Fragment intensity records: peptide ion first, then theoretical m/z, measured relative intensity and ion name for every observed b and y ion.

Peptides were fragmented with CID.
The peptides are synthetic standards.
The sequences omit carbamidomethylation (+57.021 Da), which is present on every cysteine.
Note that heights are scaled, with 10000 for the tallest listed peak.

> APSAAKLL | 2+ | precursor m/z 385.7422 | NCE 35
132.102, 400 = y1 / 169.097, 2600 = b2 /
245.186, 400 = y2 / 256.129, 500 = b3 /
301.697, 1300 = y6²⁺ / 320.195, 300 = b7²⁺ /
327.166, 500 = b4 / 350.224, 10000 = y7²⁺ /
373.281, 300 = y3 / 398.203, 200 = b5 /
444.318, 2000 = y4 / 515.355, 1100 = y5 /
526.298, 400 = b6 / 602.387, 5601 = y6 /
639.382, 1000 = b7 / 699.440, 200 = y7

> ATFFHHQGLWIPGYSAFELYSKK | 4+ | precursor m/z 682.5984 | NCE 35
302.648, 200 = b5²⁺ / 362.240, 200 = y3 /
435.206, 400 = b7²⁺ / 457.753, 600 = y7²⁺ /
463.717, 1899 = b8²⁺ / 493.271, 200 = y8²⁺ /
498.254, 200 = b13³⁺ / 520.259, 2100 = b9²⁺ /
525.303, 600 = y4 / 536.787, 500 = y9²⁺ /
552.609, 100 = b14³⁺ / 563.628, 400 = y14³⁺ /
581.619, 200 = b15³⁺ / 601.322, 200 = y15³⁺ /
604.288, 800 = b5 / 605.298, 500 = b16³⁺ /
613.299, 2800 = b10²⁺ / 618.319, 300 = y10²⁺ /
620.329, 300 = y16³⁺ / 638.387, 1000 = y5 /
646.830, 1000 = y11²⁺ / 654.321, 900 = b17³⁺ /
663.016, 1200 = y17³⁺ / 669.841, 4299 = b11²⁺ /
695.356, 10000 = y12²⁺ / 697.336, 500 = b18³⁺ /
708.702, 700 = y18³⁺ / 718.367, 200 = b12²⁺ /
735.030, 200 = b19³⁺ / 741.347, 600 = b6 /
746.878, 700 = b13²⁺ / 751.898, 2300 = y13²⁺ /
754.388, 2000 = y19³⁺ / 767.430, 800 = y6 /
789.385, 100 = b20³⁺ / 803.411, 2600 = y20³⁺ /
818.395, 100 = b21³⁺ / 828.410, 300 = b14²⁺ /
844.938, 3401 = y14²⁺ / 852.434, 7402 = y21³⁺ /
861.094, 200 = b22³⁺ / 869.405, 200 = b7 /
871.926, 500 = b15²⁺ / 886.116, 900 = y22³⁺ /
901.480, 600 = y15²⁺ / 907.444, 700 = b16²⁺ /
914.498, 1100 = y7 / 926.427, 200 = b8 /
929.991, 1400 = y16²⁺ / 985.535, 500 = y8 /
994.020, 200 = y17²⁺ / 1039.511, 300 = b9 /
1045.500, 400 = b18²⁺ / 1062.549, 200 = y18²⁺ /
1072.567, 300 = y9 / 1102.042, 200 = b19²⁺ /
1183.573, 100 = b20²⁺ / 1227.089, 200 = b21²⁺ /
1338.674, 400 = b11 / 1389.705, 600 = y12

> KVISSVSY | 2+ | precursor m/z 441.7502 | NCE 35
182.081, 5898 = y1 / 228.171, 400 = b2 /
269.113, 8101 = y2 / 341.255, 4800 = b3 /
351.213, 900 = b7²⁺ / 368.182, 800 = y3 /
428.287, 1100 = b4 / 455.214, 700 = y4 /
515.319, 800 = b5 / 542.246, 4900 = y5 /
614.387, 9102 = b6 / 655.330, 900 = y6 /
701.419, 10000 = b7

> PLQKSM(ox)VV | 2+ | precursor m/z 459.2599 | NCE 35
211.144, 2930 = b2 / 217.155, 606 = y2 /
339.203, 2020 = b3 / 351.186, 707 = b6²⁺ /
364.190, 303 = y3 / 400.720, 10000 = b7²⁺ /
410.733, 1414 = y7²⁺ / 451.222, 4041 = y4 /
467.298, 505 = b4 / 554.330, 202 = b5 /
579.317, 1718 = y5 / 701.365, 1212 = b6 /
707.376, 7271 = y6 / 800.433, 808 = b7 /
820.460, 1212 = y7

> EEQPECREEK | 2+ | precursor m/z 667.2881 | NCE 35
276.155, 508 = y2 / 387.151, 339 = b3 /
425.690, 508 = y6²⁺ / 465.193, 847 = b7²⁺ /
474.216, 847 = y7²⁺ / 529.714, 3560 = b8²⁺ /
538.245, 3220 = y8²⁺ / 594.235, 1356 = b9²⁺ /
602.767, 4238 = y9²⁺ / 613.246, 10000 = b5 /
721.330, 847 = y5 / 773.277, 339 = b6 /
850.372, 170 = y6 / 929.378, 1526 = b7 /
947.425, 3220 = y7 / 1058.421, 1694 = b8 /
1075.484, 678 = y8 / 1187.463, 508 = b9 /
1204.526, 678 = y9

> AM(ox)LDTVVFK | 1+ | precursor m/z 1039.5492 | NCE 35
294.181, 300 = y2 / 332.164, 300 = b3 /
393.250, 4099 = y3 / 447.191, 3701 = b4 /
492.318, 2300 = y4 / 548.238, 1300 = b5 /
593.366, 10000 = y5 / 647.307, 4600 = b6 /
708.393, 1500 = y6 / 746.375, 4399 = b7 /
821.477, 2300 = y7 / 893.444, 2600 = b8 /
968.512, 100 = y8

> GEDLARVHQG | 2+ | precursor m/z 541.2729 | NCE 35
187.071, 1400 = b2 / 204.098, 1000 = y2 /
302.098, 1200 = b3 / 341.157, 1300 = y3 /
390.727, 2800 = y7²⁺ / 415.182, 300 = b4 /
440.225, 3201 = y4 / 448.241, 4900 = y8²⁺ /
486.219, 400 = b5 / 503.757, 10000 = b9²⁺ /
512.762, 600 = y9²⁺ / 596.326, 1100 = y5 /
642.321, 1100 = b6 / 667.363, 2000 = y6 /
741.389, 2100 = b7 / 780.448, 400 = y7 /
878.448, 5801 = b8 / 895.474, 700 = y8